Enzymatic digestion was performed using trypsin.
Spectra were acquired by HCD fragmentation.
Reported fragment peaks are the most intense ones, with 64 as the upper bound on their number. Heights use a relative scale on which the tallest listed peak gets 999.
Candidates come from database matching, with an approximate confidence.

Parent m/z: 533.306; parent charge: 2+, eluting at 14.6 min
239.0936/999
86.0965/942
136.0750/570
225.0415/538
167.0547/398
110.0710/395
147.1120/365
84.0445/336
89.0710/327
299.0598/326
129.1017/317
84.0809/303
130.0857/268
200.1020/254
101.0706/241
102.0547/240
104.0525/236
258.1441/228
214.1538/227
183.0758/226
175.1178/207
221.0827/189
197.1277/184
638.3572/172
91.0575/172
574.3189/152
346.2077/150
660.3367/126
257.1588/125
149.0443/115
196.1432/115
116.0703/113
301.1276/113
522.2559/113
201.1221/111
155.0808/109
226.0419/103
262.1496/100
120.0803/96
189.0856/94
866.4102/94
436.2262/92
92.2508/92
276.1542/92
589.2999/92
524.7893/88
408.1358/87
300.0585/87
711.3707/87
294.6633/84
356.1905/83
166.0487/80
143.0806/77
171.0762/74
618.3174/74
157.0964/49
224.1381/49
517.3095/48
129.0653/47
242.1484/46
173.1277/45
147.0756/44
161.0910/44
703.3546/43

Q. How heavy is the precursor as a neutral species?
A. Take the m/z, subtract 1.00728, multiply what remains by 2, and you get 1064.597 Da.

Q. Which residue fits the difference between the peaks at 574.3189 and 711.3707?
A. The difference is 137.0518, which corresponds to histidine (H), residue mass 137.0589.

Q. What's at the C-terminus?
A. It is lysine (K).

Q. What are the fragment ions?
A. imm(E-H2O) = 84.0445, imm(K-NH3) = 84.0809, imm(L/I) = 86.0965, a1 = 101.0706, imm(E) = 102.0547, imm(H) = 110.0710, y1-H2O = 129.1017, y1-NH3 = 130.0857, y1 = 147.1120, a2 = 214.1538, b2-H2O = 224.1381, b2 = 242.1484, y2-H2O = 258.1441, y2 = 276.1542, b5-H2O++ = 294.6633, y6++ = 356.1905, int(LHNA) = 436.2262, prec-NH3++ = 524.7893, y5 = 574.3189, b5-NH3 = 589.2999, b6-NH3 = 660.3367, y6 = 711.3707

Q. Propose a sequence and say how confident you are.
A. QLLHNALEK
Estimated confidence: very high